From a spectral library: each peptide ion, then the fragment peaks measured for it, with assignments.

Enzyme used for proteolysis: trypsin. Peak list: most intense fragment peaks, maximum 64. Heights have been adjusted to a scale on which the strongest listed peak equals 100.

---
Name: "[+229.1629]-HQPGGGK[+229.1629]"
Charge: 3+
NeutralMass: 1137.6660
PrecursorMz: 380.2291
mz: [110.072, 112.087, 113.176, 115.051, 136.076, 155.082, 158.093, 167.093, 170.121, 173.150, 175.119, 175.157, 180.077, 181.097, 184.118, 188.160, 192.632, 208.109, 209.092, 212.103, 215.243, 215.253, 215.561, 215.573, 217.153, 229.167, 230.170, 234.150, 239.634, 247.197, 248.148, 248.181, 274.164, 289.162, 296.673, 301.303, 302.674, 316.672, 322.701, 325.183, 339.234, 367.229, 372.260, 374.553, 376.276, 377.724, 384.256, 433.297, 436.775, 456.039, 467.294, 483.263, 490.319, 495.288, 547.341, 604.416, 644.393, 755.428]
height: [12, 3, 2, 2, 3, 13, 2, 4, 38, 9, 8, 17, 2, 6, 22, 7, 39, 5, 8, 3, 4, 4, 3, 13, 3, 2, 100, 6, 3, 4, 22, 6, 28, 2, 3, 3, 4, 3, 10, 3, 34, 90, 3, 6, 18, 4, 15, 24, 2, 2, 11, 3, 43, 39, 95, 2, 23, 4]
ion: ["imm H", null, null, "internal GG", null, "internal PG", null, null, null, null, null, null, null, null, "b1++", null, null, null, null, "internal PGG", null, null, null, null, "y2++", null, "whole tag", null, "b2-NH3++", null, "b2++", null, null, null, "b3++", null, null, "b4-NH3++", "y5++", "b4++", "a1", "b1", null, "p-NH3+++", "y1", null, null, "y2", null, null, "a2", null, "y3", "b2", "y4", null, "y5", "y6-NH3"]
Match probability: 99%

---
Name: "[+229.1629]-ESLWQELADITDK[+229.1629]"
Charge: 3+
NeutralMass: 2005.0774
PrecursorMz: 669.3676
mz: [110.071, 115.086, 116.071, 120.081, 136.075, 157.133, 159.091, 175.119, 175.156, 176.159, 185.128, 187.086, 188.159, 197.128, 201.123, 204.113, 215.139, 227.102, 230.113, 230.169, 240.097, 241.081, 243.133, 248.180, 258.107, 298.118, 300.155, 315.145, 329.238, 343.254, 359.211, 367.227, 373.206, 376.274, 433.297, 437.236, 442.320, 446.243, 489.360, 490.317, 491.301, 501.758, 502.259, 531.333, 541.317, 556.364, 559.327, 592.348, 629.357, 629.690, 684.426, 705.432, 717.411, 744.408, 745.406, 762.431, 772.429, 787.434, 804.993, 820.457, 845.469, 873.464, 891.496, 1002.506]
height: [42, 5, 14, 35, 13, 7, 47, 11, 5, 5, 7, 13, 5, 6, 13, 5, 10, 5, 5, 79, 9, 11, 5, 62, 21, 6, 8, 12, 7, 6, 9, 7, 28, 91, 7, 9, 12, 25, 5, 7, 35, 9, 10, 11, 8, 14, 100, 81, 8, 12, 6, 15, 9, 10, 49, 5, 5, 5, 5, 22, 5, 27, 13, 34]
ion: [null, null, null, null, null, "internal LA-CO", "imm W", null, null, null, "internal LA", null, null, "internal IT-H2O", "internal SL", null, "internal IT", null, "internal QE-CO", "whole tag", "internal QE-H2O", null, "internal EL", null, "internal QE", null, "internal LAD", "internal WQ", null, null, "b1", null, null, "y1", null, null, null, "b2", null, null, "y2", null, null, "a3", "b3-H2O", null, "b3", "y3", null, null, null, "y4", "a4", null, "b4", null, null, null, null, "y5", "a5", "b5", "y6", "b6"]
Match probability: 99%

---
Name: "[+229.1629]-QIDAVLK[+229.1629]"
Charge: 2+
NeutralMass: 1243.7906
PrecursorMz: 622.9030
mz: [110.072, 157.132, 160.042, 173.149, 175.156, 178.053, 186.153, 188.159, 210.025, 220.150, 229.166, 230.170, 247.196, 248.180, 273.212, 286.139, 300.155, 300.203, 301.207, 313.243, 330.233, 333.233, 358.228, 372.280, 376.275, 399.224, 400.275, 443.317, 471.312, 485.364, 487.307, 488.337, 489.359, 504.313, 505.317, 513.359, 514.356, 569.313, 586.339, 588.427, 613.895, 614.389, 620.343, 626.442, 629.382, 657.376, 659.464, 728.448, 733.428, 741.469, 756.443, 774.491, 846.511, 869.527, 887.576, 945.579, 998.610, 1015.635, 1016.622, 1069.650, 1070.645, 1086.671, 1087.667, 1088.667]
height: [2, 2, 2, 4, 9, 3, 3, 12, 3, 2, 2, 100, 5, 2, 11, 2, 3, 2, 28, 2, 22, 1, 47, 8, 49, 2, 28, 6, 12, 3, 3, 1, 30, 1, 28, 21, 2, 2, 53, 12, 2, 6, 11, 8, 2, 29, 33, 6, 11, 21, 26, 16, 10, 10, 12, 6, 2, 4, 5, 2, 4, 8, 25, 27]
ion: [null, null, null, null, null, null, null, null, null, null, null, "whole tag", null, null, null, "internal DAV", "internal IDA", null, null, null, "y4++", null, "b1", null, "y1", "internal IDAV", null, "a2", "b2", null, null, null, "y2", null, null, null, null, "b3-NH3", "b3", "y3", "p-H2O++", "p-NH3++", null, null, "a4", "b4", "y4", "a5", null, null, "b5", "y5", null, "b6", "y6", null, null, null, null, null, null, null, null, null]
Match probability: 99%

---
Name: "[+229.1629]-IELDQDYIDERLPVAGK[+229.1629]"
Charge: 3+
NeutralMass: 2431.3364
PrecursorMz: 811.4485
mz: [110.072, 124.087, 136.075, 175.156, 186.153, 188.159, 214.820, 230.170, 248.180, 269.124, 282.181, 286.150, 315.259, 343.254, 376.275, 433.297, 441.256, 442.247, 444.302, 470.756, 472.296, 485.323, 491.301, 504.334, 528.288, 540.840, 549.844, 563.764, 572.770, 585.380, 603.405, 605.345, 629.335, 686.358, 692.376, 700.402, 700.454, 701.467, 732.409, 745.432, 745.932, 757.395, 791.444, 813.537, 814.414, 866.971, 867.475, 890.512, 941.561, 943.491, 944.474, 944.568, 977.542, 981.524, 1043.484, 1106.555, 1126.521, 1138.112, 1138.612, 1140.116, 1144.535, 1215.594, 1243.600, 1334.665]
height: [5, 6, 12, 6, 5, 8, 8, 100, 12, 7, 11, 6, 17, 20, 53, 17, 9, 8, 8, 13, 23, 13, 12, 24, 7, 6, 80, 17, 15, 9, 7, 19, 6, 7, 38, 25, 36, 14, 5, 27, 27, 13, 31, 14, 5, 8, 11, 5, 11, 34, 13, 6, 8, 5, 10, 9, 13, 8, 18, 15, 8, 6, 10, 15]
ion: [null, null, "imm Y", null, null, null, null, "whole tag", null, null, null, "internal ER", "a1", "b1", "y1", "y2", null, null, "a2", null, "b2", "y7++", null, "y3", null, "y8-H2O++", "y8++", null, null, "b3", "y4", null, null, null, null, "b4", "y5", null, null, "y11++", "y11++ isotope", null, null, "y6", null, "y13++", "y13++ isotope", null, null, "b6", null, null, null, null, null, "b7", null, null, null, null, null, null, null, "b9"]
Match probability: 90%